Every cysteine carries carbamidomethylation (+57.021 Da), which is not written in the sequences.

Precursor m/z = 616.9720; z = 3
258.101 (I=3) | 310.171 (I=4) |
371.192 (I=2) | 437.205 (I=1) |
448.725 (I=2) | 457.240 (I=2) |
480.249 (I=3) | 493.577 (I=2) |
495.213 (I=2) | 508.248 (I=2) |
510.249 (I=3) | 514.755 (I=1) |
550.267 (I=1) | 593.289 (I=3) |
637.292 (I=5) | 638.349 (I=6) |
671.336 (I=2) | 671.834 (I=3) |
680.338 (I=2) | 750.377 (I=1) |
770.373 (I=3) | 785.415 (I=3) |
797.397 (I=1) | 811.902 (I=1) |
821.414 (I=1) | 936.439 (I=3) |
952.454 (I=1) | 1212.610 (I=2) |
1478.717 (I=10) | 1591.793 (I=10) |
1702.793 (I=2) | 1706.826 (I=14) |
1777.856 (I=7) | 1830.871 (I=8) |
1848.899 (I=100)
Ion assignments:
- precursor+, 1848.899
- y14+, 1706.826
- y13+, 1591.793
- y12+, 1478.717
- y15+, 1777.856
- y5+, 638.349
- b6+, 637.292
- y2+, 310.171
- y6+, 785.415
- b9+, 936.439
- b14++, 770.373
- y11++ isotope, 671.834
- y4+, 510.249
- y15+++, 593.289
- y7++, 457.240
- b5+, 508.248
- y11++, 671.336
- y7-NH3++, 448.725
- y10+, 1212.610
- b15+, 1702.793
- internal DLHE, 495.213
- b4+, 371.192
- y8++, 514.755
- b7+, 750.377
- b8+, 821.414
- y9++, 550.267
Candidate: AADLHELADQFKAEYK
Reliability: almost certain, 99%
Formula: C83H125N21O27
Calculated monoisotopic mass: 1847.9054 Da
Precursor mass error: -6.1 ppm
Cleavages seen: 14 of 15
Neutral mass: 1847.894 Da
Residues the ladder does not order: A13-E14

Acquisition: Digested with trypsin.